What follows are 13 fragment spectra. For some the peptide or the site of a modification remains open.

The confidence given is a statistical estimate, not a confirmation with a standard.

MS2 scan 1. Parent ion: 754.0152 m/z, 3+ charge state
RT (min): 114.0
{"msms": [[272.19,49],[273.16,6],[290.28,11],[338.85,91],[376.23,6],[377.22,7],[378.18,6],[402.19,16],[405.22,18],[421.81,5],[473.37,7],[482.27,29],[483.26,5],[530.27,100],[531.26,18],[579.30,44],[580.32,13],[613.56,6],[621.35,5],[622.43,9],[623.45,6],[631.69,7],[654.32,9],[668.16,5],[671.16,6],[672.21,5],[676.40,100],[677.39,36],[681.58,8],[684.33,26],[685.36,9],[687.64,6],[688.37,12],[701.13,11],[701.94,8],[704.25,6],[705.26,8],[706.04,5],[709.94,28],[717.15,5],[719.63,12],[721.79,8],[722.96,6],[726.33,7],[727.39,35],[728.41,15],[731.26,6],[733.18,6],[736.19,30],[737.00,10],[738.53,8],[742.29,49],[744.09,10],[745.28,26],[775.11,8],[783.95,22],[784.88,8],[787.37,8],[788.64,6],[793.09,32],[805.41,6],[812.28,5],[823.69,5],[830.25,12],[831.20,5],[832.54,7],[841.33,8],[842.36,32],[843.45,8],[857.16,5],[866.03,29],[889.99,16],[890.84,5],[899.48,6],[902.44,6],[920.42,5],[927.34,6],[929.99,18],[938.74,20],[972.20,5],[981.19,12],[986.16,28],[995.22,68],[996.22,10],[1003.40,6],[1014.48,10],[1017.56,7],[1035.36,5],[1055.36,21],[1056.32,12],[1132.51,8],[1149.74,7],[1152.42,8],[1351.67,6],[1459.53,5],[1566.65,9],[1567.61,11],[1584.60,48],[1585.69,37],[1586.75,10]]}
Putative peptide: [TMT6plex]-GDQPGASGDND[Dehydrated]DDEPPPLPR [40%]; or [TMT6plex]-GDQPGASGDNDD[Dehydrated]DEPPPLPR [30%]; or [TMT6plex]-GDQPGASGDNDDD[Dehydrated]EPPPLPR [10%]; or [TMT6plex]-GDQPGASGD[Dehydrated]NDDDEPPPLPR [5%]
What each peak is (best match): 272.19 y2, 482.27 y4, 579.30 y5, 290.28 y5++, 676.40 y6, 338.85 y6++, 805.41 y7, 920.42 y8, 1132.51 y10, 709.94 y13++, 866.03 y17++, 929.99 y18++, 402.19 b2, 530.27 b3, 684.33 b5, 842.36 b7, 899.48 b8, 1014.48 b9, 1584.60 b14, 793.09 b14++, 841.33 b15++, 889.99 b16++, 938.74 b17++, 995.22 b18++, 787.37 y7-H2O, 902.44 y8-H2O, 1017.56 y9-H2O, 1567.61 b14-NH3, 783.95 b14-H2O++, 986.16 b18-H2O++, 727.39 a6, 483.26 y4 13C, 531.26 b3 13C, 580.32 y5 13C, 677.39 y6 13C, 685.36 b5 13C, 843.45 b7 13C, 1585.69 b14 13C

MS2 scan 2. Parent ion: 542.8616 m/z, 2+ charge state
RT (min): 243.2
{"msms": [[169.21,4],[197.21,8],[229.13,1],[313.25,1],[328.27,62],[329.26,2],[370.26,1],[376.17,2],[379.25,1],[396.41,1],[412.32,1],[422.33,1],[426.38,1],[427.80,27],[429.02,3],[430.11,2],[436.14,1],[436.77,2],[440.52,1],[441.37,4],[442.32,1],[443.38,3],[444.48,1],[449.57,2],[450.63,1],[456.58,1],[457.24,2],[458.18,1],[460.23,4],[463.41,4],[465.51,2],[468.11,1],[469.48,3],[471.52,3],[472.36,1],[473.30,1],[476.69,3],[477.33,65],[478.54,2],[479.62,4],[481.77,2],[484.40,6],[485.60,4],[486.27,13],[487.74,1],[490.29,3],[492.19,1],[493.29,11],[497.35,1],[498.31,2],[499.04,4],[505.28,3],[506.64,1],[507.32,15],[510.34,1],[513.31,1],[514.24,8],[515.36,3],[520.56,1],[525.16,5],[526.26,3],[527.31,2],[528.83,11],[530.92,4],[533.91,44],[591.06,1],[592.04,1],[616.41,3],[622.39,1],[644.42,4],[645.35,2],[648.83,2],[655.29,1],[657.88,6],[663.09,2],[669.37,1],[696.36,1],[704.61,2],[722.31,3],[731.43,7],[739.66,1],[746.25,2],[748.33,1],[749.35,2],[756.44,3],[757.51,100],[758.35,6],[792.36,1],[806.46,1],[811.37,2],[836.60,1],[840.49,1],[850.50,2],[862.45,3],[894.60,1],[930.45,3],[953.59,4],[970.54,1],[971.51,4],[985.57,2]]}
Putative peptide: [TMT6plex]-VTLTLPVL [95%]
Modifications: a TMT 6/10/11-plex tag on the N-terminus
Molecular formula: C49[13C]4H94N9[15N]O13
Intensity explained: 41%
What each peak is: 328.27 y3, 441.37 y4, 756.44 y7, 644.42 b4, 757.51 b5, 953.59 b7, 616.41 a4, 533.91 precursor-H2O++, 442.32 y4 13C, 758.35 b5 13C

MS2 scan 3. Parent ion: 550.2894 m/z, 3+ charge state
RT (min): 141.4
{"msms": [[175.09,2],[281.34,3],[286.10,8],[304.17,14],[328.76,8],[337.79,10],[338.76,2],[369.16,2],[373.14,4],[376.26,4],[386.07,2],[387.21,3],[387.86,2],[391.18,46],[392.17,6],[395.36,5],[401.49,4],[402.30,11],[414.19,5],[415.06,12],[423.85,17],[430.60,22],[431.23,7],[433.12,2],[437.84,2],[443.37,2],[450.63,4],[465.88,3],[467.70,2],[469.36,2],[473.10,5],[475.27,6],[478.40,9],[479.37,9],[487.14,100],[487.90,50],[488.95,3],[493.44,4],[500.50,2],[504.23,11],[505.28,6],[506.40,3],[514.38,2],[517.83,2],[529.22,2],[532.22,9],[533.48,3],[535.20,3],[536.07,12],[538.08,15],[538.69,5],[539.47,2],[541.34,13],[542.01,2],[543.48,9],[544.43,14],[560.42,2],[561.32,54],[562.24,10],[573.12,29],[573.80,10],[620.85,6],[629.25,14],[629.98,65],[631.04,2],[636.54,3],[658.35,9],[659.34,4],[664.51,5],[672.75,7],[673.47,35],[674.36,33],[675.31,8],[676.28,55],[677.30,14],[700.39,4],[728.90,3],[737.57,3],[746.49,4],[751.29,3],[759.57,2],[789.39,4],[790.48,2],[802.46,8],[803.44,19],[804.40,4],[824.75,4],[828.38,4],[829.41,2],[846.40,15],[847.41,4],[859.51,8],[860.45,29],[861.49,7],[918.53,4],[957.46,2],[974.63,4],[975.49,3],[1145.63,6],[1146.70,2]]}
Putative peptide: [TMT6plex]-ETTIQ[Deamidated]GLDGLSER [70%]
What each peak is: 175.09 y1, 304.17 y2, 391.18 y3, 504.23 y4, 676.28 y6, 789.39 y7, 395.36 y7++, 846.40 y8, 423.85 y8++, 337.79 b4++, 803.44 b5, 402.30 b5++, 860.45 b6, 430.60 b6++, 487.14 b7++, 1145.63 b9, 573.12 b9++, 629.98 b10++, 673.47 b11++, 286.10 y2-H2O, 373.14 y3-H2O, 658.35 y6-H2O, 828.38 y8-H2O, 479.37 y9-H2O++, 478.40 b7-H2O++, 561.32 y5 or b3, 392.17 y3 13C, 677.30 y6 13C, 790.48 y7 13C, 804.40 b5 13C, 829.41 y8-H2O 13C, 847.41 y8 13C, 861.49 b6 13C, 1146.70 b9 13C

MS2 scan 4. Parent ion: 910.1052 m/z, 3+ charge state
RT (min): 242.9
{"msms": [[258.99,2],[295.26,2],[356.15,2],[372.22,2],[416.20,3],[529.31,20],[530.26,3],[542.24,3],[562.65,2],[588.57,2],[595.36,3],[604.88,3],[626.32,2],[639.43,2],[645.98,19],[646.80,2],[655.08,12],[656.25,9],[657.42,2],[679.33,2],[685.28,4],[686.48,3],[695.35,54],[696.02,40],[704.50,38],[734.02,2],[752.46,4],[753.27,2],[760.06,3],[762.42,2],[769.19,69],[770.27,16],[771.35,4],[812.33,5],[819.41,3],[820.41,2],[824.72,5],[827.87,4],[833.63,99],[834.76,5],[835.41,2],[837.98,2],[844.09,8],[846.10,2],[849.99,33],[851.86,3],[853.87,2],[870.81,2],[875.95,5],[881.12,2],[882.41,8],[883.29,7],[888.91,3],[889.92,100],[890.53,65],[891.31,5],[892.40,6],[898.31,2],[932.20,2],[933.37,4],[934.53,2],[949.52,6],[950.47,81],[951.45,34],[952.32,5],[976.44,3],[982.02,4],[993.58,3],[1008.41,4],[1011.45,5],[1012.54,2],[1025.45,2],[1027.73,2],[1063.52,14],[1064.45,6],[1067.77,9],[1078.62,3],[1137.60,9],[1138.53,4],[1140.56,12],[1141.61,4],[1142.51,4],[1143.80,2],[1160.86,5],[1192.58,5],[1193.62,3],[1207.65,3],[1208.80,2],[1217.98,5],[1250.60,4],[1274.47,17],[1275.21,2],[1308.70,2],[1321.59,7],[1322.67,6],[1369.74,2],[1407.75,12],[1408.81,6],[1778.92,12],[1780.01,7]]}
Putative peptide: [TMT6plex]-ADLPPPEEETVEEIPEEWNLY [90%]
Modifications: a TMT 6/10/11-plex tag on the N-terminus
Molecular formula: C121[13C]4H183N24[15N]O43
Intensity explained: 64%
What each peak is: 595.36 y4, 950.47 y7, 1063.52 y8, 1192.58 y9, 1321.59 y10, 416.20 b2, 529.31 b3, 949.52 b7, 1078.62 b8, 1207.65 b9, 1308.70 b10, 655.08 b10++, 1407.75 b11, 704.50 b11++, 769.19 b12++, 833.63 b13++, 1778.92 b14, 889.92 b14++, 1067.77 b17++, 1274.47 b20++, 933.37 y7-NH3, 645.98 b10-H2O++, 695.35 b11-H2O++, 530.26 b3 13C, 934.53 y7-NH3 13C, 951.45 y7 13C, 1064.45 y8 13C, 1193.62 y9 13C, 1208.80 b9 13C, 1322.67 y10 13C, 1408.81 b11 13C, 1780.01 b14 13C

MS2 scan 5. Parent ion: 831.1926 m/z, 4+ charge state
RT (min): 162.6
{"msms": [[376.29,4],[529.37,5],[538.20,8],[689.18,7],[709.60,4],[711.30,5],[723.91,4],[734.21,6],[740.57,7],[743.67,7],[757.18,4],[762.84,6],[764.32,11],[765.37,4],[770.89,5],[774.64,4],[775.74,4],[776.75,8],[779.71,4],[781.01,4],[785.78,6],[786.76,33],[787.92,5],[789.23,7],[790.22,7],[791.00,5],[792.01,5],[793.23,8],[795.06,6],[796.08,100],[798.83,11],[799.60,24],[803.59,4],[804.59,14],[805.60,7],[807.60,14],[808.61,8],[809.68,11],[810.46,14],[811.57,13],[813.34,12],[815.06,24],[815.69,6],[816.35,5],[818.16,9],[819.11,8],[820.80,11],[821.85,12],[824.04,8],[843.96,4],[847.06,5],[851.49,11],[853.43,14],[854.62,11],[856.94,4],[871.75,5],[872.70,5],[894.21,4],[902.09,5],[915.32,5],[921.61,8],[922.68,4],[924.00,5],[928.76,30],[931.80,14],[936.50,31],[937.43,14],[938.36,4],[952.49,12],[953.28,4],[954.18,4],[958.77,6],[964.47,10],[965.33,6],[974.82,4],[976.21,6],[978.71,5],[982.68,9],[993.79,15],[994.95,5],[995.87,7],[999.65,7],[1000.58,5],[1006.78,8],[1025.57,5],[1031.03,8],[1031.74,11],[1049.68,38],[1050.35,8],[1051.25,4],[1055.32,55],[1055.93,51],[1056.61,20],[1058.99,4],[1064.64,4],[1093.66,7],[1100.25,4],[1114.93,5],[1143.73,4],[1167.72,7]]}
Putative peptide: [TMT6plex]-LGEYEDVSK[TMT6plex]VEK[TMT6plex]YEISPEAYER selected as M+1 [99%]
Modifications: a TMT 6/10/11-plex tag on the N-terminus, a TMT 6/10/11-plex tag on K9 and a TMT 6/10/11-plex tag on K12
Molecular formula: C141[13C]12H237N30[15N]3O48
Intensity explained: 36%
What each peak is: 764.32 y6, 851.49 y7, 964.47 y8, 1093.66 y9, 807.60 y11++, 921.61 y13++, 796.08 y16+++, 931.80 y19+++, 993.79 y21+++, 529.37 b3, 936.50 b6, 786.76 b14+++, 853.43 b16+++, 928.76 b18+++, 952.49 b19+++, 1049.68 b21+++, 765.37 y6 13C, 937.43 b6 13C, 965.33 y8 13C

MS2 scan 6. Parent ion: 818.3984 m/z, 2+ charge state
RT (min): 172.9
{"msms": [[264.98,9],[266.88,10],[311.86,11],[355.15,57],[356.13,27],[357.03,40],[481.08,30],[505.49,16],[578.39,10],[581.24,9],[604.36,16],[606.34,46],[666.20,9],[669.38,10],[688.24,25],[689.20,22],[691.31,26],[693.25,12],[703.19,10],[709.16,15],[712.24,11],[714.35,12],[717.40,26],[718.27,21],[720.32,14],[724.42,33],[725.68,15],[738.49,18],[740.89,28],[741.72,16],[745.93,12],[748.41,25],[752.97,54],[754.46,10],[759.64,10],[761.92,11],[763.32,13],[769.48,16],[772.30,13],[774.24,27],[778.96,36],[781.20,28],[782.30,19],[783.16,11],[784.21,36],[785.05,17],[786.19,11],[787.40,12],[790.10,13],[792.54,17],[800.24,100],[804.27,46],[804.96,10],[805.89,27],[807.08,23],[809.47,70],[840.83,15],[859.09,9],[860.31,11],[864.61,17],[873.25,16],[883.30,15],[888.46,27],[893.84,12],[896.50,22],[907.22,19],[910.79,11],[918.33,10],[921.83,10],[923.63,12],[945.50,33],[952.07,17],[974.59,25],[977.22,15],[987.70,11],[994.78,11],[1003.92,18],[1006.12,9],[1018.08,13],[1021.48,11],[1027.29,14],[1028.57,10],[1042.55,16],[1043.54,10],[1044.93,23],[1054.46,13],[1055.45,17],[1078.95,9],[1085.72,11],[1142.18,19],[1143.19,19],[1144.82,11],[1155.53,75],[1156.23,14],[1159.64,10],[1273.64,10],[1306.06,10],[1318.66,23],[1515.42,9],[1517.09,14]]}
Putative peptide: [TMT6plex]-ESPESEGPIYEGL [65%]
What each peak is: 691.31 y6, 748.41 y7, 888.46 b6, 945.50 b7, 1042.55 b8, 1155.53 b9, 1318.66 b10, 809.47 precursor-H2O++, 1043.54 b8 13C

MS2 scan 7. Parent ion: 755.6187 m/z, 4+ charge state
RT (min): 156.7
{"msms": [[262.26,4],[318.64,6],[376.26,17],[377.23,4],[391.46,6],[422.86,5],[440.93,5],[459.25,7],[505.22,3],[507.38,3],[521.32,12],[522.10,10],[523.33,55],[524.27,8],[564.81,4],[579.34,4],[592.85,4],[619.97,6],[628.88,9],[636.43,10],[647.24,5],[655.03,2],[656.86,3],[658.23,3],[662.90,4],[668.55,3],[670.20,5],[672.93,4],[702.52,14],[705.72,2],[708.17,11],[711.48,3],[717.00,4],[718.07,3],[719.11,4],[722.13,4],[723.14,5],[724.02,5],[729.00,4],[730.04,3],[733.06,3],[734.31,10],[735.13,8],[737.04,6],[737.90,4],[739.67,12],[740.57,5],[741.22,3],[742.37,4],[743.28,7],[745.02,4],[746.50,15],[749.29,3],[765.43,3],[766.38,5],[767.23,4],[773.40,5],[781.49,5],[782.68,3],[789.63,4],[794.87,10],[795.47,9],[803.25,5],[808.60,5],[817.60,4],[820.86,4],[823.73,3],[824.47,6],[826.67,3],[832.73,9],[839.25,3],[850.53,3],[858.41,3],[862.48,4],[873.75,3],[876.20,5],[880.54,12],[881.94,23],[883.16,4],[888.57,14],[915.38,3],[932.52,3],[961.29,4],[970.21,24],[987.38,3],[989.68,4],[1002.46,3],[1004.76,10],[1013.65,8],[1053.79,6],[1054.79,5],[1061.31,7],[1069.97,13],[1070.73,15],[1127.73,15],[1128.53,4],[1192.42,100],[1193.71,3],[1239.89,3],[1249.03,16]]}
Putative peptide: [TMT6plex]-HSVNNPYSQFQDEYSLDEIM[Oxidation]K[TMT6plex] selected as M+1 [99%]
Modifications: a TMT 6/10/11-plex tag on the N-terminus, oxidation on M20 and a TMT 6/10/11-plex tag on K21
Molecular formula: C127[13C]8H202N30[15N]2O44S
Intensity explained: 48%
What each peak is: 376.26 y1, 523.33 y2, 636.43 y3, 765.43 y4, 880.54 y5, 881.94 y12++, 781.49 b5, 521.32 b7++, 628.88 b9++, 702.52 b10++, 888.57 b13++, 970.21 b14++, 1069.97 b16++, 1127.73 b17++, 1192.42 b18++, 1249.03 b19++, 1004.76 b15-H2O++, 377.23 y1 13C, 524.27 y2 13C

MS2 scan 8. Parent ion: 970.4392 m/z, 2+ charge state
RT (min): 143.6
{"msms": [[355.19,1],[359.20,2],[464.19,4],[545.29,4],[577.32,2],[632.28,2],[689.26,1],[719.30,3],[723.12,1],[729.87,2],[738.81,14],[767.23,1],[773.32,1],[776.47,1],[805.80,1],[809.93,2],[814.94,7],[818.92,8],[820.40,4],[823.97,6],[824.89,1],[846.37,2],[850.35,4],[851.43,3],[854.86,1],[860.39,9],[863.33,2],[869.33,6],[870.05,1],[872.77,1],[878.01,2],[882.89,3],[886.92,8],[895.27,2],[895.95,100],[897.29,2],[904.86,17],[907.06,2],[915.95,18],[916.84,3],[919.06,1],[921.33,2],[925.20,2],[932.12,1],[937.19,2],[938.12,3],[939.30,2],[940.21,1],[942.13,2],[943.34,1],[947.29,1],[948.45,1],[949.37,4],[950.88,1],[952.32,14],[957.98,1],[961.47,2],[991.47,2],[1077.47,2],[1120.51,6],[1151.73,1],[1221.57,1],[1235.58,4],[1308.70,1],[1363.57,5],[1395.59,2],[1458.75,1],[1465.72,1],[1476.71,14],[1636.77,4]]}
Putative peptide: [TMT6plex]-EGESSGSQEDQLC[Carbamidomethyl]TAL [99%]
Modifications: a TMT 6/10/11-plex tag on the N-terminus and carbamidomethylation on C13
Molecular formula: C74[13C]4H127N20[15N]O34S
Intensity explained: 18%
What each peak is: 464.19 y4, 577.32 y5, 820.40 y7, 949.37 y8, 1077.47 y9, 545.29 b3, 632.28 b4, 719.30 b5, 863.33 b7, 991.47 b8, 1120.51 b9, 1235.58 b10, 1363.57 b11, 1476.71 b12, 1636.77 b13

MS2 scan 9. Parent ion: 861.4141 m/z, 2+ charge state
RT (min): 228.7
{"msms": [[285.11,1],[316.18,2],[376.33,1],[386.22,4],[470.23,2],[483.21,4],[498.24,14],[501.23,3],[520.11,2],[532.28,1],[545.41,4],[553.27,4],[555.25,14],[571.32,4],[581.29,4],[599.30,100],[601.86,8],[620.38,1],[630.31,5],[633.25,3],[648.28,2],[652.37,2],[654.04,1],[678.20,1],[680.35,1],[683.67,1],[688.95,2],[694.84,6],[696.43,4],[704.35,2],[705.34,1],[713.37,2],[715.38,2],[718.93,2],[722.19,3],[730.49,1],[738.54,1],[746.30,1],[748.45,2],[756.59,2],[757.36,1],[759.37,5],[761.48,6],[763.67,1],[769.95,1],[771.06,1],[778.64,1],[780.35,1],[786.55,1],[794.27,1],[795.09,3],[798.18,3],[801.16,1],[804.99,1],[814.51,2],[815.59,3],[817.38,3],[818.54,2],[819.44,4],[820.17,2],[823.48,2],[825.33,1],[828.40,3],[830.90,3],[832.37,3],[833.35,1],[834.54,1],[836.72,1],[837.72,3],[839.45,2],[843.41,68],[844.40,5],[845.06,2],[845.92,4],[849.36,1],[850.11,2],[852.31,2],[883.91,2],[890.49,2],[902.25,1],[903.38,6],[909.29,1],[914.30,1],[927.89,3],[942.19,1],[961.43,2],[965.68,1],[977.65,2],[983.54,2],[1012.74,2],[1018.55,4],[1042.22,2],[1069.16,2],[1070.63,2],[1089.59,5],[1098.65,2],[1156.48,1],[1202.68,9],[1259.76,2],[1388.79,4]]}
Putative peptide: [TMT6plex]-MATEVAADALGEEW [90%]
Modifications: a TMT 6/10/11-plex tag on the N-terminus
Molecular formula: C72[13C]4H117N16[15N]O26S
Intensity explained: 13%
What each peak is: 520.11 y4, 633.25 y5, 704.35 y6, 819.44 y7, 890.49 y8, 761.48 b5, 832.37 b6, 903.38 b7, 1018.55 b8, 1089.59 b9, 1202.68 b10, 1388.79 b12, 814.51 b6-H2O, 705.34 y6 13C, 833.35 b6 13C

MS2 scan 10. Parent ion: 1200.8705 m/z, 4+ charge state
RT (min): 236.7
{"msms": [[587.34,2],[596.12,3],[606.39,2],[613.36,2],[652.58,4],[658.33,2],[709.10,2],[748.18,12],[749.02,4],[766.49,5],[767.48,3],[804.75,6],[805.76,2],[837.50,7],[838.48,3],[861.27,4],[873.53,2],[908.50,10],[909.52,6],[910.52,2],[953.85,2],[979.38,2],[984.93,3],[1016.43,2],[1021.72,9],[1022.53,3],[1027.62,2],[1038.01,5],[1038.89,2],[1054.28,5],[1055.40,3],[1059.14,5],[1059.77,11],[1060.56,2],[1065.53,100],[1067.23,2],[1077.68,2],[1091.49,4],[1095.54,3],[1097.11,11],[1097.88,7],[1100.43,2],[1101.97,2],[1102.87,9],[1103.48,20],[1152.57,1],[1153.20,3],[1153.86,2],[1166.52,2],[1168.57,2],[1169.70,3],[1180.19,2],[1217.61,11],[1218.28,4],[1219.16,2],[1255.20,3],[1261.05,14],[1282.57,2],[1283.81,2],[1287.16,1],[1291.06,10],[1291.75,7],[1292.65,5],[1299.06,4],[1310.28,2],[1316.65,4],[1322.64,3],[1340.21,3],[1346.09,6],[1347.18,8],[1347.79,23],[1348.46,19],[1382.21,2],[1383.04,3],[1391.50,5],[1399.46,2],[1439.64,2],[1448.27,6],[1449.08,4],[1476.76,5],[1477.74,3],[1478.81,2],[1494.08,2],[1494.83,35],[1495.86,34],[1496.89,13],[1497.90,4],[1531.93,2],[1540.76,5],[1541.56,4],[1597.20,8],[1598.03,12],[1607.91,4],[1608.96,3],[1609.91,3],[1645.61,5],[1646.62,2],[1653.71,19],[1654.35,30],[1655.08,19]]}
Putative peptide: [TMT6plex]-SYSGPQIDILIDQ[Deamidated]GK[TMT6plex]DDEFLSNGQLLPDNFIAAC[Carbamidomethyl]TEK[TMT6plex] [45%]; or [TMT6plex]-SYSGPQIDILIDQGK[TMT6plex]DDEFLSN[Deamidated]GQLLPDNFIAAC[Carbamidomethyl]TEK[TMT6plex] [30%]; or [TMT6plex]-SYSGPQIDILIDQGK[TMT6plex]DDEFLSNGQLLPDNFIAAC[Carbamidomethyl]TEK[TMT6plex] selected as M+1 [10%]; or [TMT6plex]-SYSGPQ[Deamidated]IDILIDQGK[TMT6plex]DDEFLSNGQLLPDNFIAAC[Carbamidomethyl]TEK[TMT6plex] [5%]
What each peak is (best match): 766.49 y4, 837.50 y5, 908.50 y6, 1021.72 y7, 1168.57 y8, 1494.83 y11, 748.18 y11++, 1607.91 y12, 1217.61 b18++, 1291.06 b19++, 1347.79 b20++, 1391.50 b21++, 1448.27 b22++, 1654.35 b26++, 767.48 y4 13C, 838.48 y5 13C, 909.52 y6 13C, 1022.53 y7 13C, 1495.86 y11 13C, 1608.96 y12 13C

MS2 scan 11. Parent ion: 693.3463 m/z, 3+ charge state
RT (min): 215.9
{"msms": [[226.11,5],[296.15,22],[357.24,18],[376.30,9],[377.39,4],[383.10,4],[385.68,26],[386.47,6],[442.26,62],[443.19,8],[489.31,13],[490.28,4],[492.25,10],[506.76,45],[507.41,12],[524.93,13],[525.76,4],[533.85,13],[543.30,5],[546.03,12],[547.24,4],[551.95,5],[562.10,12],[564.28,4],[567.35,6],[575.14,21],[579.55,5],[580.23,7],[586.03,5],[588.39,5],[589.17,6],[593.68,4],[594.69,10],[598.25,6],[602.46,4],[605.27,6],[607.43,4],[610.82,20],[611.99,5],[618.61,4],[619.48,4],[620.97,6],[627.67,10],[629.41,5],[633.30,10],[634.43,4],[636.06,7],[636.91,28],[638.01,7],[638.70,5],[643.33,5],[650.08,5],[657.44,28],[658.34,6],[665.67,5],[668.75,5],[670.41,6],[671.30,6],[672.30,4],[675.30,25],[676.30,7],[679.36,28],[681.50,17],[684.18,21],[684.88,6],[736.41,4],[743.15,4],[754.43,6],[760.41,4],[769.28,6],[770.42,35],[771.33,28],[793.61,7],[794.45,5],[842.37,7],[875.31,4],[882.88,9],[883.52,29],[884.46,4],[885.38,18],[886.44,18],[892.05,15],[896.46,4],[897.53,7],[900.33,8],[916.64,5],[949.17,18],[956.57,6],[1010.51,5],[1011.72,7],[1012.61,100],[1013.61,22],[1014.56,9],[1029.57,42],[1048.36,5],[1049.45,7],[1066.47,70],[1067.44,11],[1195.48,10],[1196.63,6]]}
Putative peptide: [TMT6plex]-EAINLLEPM[Oxidation]TNDPVNY [98%]
Modifications: a TMT 6/10/11-plex tag on the N-terminus and oxidation on M9
Molecular formula: C88[13C]4H145N20[15N]O31S
Intensity explained: 43%
What each peak is: 296.15 y2, 492.25 y4, 607.43 y5, 1066.47 y9, 1195.48 y10, 543.30 b3, 657.44 b4, 770.42 b5, 883.52 b6, 442.26 b6++, 1012.61 b7, 506.76 b7++, 679.36 b10++, 736.41 b11++, 892.05 b14++, 949.17 b15++, 658.34 b4 13C, 884.46 b6 13C, 1013.61 b7 13C, 1067.44 y9 13C, 1196.63 y10 13C

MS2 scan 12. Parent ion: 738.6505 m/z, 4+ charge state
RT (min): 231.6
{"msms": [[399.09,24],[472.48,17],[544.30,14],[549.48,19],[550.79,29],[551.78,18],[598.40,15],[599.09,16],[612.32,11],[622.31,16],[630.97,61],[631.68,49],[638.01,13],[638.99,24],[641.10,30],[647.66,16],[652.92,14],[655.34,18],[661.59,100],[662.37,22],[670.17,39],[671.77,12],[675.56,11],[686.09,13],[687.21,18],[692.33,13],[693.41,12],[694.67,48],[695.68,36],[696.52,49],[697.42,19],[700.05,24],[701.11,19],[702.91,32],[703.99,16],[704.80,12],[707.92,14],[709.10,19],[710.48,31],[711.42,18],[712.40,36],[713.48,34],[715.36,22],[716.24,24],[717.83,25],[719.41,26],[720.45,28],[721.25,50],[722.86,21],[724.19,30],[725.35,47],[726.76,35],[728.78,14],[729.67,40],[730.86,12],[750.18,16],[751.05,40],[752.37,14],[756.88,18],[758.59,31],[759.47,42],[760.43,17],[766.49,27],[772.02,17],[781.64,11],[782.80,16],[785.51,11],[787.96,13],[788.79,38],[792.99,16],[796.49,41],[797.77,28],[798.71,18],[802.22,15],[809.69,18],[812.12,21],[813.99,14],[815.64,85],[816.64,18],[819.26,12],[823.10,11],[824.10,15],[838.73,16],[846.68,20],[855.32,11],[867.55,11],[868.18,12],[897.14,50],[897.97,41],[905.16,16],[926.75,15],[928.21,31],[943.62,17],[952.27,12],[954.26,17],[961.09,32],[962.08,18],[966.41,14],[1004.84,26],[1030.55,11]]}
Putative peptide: [TMT6plex]-GLVLIAFSQYLQQC[Carbamidomethyl]PFDEHVK[TMT6plex] selected as M+1 [75%]; or [TMT6plex]-GLVLIAFSQYLQ[Deamidated]QC[Carbamidomethyl]PFDEHVK[TMT6plex] [10%]; or [TMT6plex]-GLVLIAFSQYLQQ[Deamidated]C[Carbamidomethyl]PFDEHVK[TMT6plex] [5%]
What each peak is (best match): 630.97 y8++, 815.64 y11++, 897.14 y12++, 961.09 y13++, 641.10 y13+++, 670.17 y14+++, 725.35 b5, 796.49 b6, 943.62 b7, 1030.55 b8, 661.59 b10++, 612.32 y3 or b4

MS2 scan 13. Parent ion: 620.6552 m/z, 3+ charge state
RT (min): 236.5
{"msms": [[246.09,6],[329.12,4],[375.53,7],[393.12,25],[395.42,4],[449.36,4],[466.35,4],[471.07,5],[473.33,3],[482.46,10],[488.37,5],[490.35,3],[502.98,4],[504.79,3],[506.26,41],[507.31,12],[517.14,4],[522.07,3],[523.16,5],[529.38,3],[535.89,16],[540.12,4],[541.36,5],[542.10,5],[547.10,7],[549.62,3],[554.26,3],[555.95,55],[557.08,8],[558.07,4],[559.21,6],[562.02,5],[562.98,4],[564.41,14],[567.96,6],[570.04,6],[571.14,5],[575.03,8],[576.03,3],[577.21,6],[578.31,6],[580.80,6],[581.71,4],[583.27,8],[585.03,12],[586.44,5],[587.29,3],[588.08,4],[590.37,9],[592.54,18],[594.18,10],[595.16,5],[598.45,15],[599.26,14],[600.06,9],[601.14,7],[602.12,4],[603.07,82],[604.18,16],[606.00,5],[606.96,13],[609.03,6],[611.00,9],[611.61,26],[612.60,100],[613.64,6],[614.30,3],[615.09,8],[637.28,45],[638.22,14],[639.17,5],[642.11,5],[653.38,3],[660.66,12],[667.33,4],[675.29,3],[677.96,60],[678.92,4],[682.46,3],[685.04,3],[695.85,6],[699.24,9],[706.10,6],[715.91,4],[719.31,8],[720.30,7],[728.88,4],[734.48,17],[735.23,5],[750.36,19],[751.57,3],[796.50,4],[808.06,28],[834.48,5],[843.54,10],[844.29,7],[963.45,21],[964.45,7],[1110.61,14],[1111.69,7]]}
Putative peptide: [TMT6plex]-LYRSM[Oxidation]TLLN[Deamidated]TMDR [85%]
Modifications: a TMT 6/10/11-plex tag on the N-terminus, oxidation on M5 and deamidation on N9
Molecular formula: C76[13C]4H135N20[15N]O25S2
Intensity explained: 34%
What each peak is: 637.28 y5, 750.36 y6, 677.96 y11++, 506.26 b2, 1110.61 b7, 555.95 b7++, 612.60 b8++, 843.54 b12++, 507.31 b2 13C, 638.22 y5 13C

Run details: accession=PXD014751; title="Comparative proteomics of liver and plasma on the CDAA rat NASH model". Organism of origin: Rattus norvegicus. Proteins were cut into peptides with trypsin. The mass spectrometer used was Orbitrap Fusion Lumos, with CID as the fragmentation method. The fragment scans are low resolution (about ±0.5 m/z).